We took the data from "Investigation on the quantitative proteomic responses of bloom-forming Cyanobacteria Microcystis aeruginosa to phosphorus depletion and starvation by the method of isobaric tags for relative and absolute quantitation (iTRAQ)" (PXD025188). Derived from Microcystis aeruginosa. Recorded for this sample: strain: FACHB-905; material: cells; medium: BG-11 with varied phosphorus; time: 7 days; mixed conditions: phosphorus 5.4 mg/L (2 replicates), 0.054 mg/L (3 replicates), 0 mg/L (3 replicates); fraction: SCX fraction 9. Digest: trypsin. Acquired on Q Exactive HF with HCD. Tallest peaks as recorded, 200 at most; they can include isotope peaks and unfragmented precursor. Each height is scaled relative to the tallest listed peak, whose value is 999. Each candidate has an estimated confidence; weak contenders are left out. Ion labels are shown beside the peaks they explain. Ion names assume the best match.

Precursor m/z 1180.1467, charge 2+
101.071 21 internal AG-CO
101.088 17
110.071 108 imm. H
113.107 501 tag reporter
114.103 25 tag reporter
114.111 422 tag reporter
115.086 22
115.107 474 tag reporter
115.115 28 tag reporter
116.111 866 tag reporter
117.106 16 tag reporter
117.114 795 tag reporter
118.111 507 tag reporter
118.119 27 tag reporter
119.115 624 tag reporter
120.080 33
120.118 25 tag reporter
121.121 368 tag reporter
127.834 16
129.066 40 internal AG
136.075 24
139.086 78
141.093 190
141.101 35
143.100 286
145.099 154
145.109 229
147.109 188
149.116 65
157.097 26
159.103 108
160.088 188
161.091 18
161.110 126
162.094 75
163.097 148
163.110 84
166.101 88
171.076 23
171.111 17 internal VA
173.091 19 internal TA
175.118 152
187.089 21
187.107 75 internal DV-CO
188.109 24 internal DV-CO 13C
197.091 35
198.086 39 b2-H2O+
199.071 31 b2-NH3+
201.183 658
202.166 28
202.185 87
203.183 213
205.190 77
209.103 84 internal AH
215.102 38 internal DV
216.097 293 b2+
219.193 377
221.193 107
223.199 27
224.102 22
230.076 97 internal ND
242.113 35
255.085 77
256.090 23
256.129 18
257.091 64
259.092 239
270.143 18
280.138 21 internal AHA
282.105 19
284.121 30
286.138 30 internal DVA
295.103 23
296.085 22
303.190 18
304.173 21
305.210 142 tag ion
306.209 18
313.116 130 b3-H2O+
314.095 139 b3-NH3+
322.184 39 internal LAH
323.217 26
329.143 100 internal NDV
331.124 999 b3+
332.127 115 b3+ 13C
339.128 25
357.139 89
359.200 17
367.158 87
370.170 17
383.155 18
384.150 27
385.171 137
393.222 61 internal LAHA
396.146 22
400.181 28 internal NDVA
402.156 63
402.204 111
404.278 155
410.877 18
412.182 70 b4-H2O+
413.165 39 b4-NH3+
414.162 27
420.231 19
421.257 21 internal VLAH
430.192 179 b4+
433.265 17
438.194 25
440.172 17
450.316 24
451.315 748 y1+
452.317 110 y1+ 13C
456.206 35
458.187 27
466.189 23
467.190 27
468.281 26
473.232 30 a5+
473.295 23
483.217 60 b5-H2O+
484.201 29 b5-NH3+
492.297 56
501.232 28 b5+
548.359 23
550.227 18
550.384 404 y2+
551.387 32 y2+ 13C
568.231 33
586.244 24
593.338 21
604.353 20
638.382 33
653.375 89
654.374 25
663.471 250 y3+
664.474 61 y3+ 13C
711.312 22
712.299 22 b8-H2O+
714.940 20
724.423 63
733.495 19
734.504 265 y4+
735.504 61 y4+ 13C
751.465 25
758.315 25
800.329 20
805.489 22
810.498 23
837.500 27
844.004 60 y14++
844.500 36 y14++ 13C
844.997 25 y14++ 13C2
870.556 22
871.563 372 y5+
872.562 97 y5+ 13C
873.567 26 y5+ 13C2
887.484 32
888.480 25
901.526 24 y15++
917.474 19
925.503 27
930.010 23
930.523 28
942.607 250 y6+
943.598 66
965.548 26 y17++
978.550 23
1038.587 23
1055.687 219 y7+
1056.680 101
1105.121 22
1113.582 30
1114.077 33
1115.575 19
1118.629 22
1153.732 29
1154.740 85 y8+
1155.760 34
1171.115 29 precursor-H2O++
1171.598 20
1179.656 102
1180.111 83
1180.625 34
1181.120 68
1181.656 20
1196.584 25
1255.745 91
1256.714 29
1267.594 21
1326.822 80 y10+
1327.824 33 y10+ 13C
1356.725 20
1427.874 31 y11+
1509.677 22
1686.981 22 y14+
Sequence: TNDVAGDGTTTATVLAHAIVK(+304.21) [99%]
Mass error: +3.9 ppm
Explained intensity: 60%
Backbone bonds with an ion: 16 of 20
Taxon: Microcystis aeruginosa